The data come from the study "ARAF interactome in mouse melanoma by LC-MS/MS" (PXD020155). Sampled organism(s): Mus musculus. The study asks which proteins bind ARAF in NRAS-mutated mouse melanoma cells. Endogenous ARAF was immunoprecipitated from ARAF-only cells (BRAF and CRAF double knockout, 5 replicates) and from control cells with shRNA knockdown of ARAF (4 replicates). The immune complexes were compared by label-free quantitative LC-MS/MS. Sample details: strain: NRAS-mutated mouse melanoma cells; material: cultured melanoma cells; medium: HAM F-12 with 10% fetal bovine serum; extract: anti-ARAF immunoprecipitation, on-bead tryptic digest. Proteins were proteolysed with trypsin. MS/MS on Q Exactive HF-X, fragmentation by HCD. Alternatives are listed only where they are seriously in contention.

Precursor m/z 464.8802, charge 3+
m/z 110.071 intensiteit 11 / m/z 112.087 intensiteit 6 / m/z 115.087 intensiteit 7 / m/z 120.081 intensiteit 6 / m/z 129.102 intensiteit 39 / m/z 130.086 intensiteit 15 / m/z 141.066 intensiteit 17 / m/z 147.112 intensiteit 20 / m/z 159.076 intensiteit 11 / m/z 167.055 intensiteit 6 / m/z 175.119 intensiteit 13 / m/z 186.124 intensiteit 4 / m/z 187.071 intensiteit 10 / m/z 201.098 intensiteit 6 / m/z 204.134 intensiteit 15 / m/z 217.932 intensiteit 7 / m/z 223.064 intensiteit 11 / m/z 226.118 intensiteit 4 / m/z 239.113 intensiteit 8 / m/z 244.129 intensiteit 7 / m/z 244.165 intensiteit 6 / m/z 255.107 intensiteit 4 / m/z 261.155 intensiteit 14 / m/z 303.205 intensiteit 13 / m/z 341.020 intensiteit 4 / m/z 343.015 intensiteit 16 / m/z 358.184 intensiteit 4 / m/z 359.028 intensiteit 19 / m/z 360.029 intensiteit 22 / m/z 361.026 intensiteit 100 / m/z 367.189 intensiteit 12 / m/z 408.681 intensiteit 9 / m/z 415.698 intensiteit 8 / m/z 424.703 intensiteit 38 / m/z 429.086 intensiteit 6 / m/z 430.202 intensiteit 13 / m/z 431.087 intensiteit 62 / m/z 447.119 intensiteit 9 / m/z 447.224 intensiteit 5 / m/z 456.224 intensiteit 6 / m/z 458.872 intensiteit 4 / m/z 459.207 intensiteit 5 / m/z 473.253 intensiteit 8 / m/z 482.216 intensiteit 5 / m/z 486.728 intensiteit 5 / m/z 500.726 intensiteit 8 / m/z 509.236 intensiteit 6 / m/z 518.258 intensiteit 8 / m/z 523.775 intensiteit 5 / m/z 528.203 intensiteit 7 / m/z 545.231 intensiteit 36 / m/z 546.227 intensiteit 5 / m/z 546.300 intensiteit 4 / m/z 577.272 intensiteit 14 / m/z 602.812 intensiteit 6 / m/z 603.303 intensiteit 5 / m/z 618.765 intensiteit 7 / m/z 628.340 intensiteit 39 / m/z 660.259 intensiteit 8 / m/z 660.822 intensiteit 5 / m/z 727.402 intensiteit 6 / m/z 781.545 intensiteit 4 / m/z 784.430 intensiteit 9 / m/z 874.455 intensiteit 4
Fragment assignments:
- y1, 175.119
- y4, 577.272
- y5++, 367.189
- y6++, 424.703
- y7++, 482.216
- y10++, 618.765
- b4, 430.202
- b5, 545.231
- b6, 660.259
- b7++, 408.681
- b9++, 500.726
- y5-H2O++, 358.184
- y6-H2O++, 415.698
- b5-NH3, 528.203
- precursor-H2O+++, 458.872
- precursor-NH3+++, 459.207
- imm R-NH3, 112.087
Best candidate: RGTDDDRPSW(+31.99)R
ID confidence: 0.90
Chemical formula: C55H85N21O22; Calculated mass: 1391.6178 Da; Mass error: +0.7 ppm; Explained intensity: 24%; Backbone bonds with an ion: 7 of 10; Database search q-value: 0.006; Source protein: Eukaryotic translation initiation factor 3 subunit A (Eif3a, P23116); Protein's organism: Mus musculus; Observed mass: 1391.619 Da; Order not fixed by the main ion series: G2-D4, P8-S9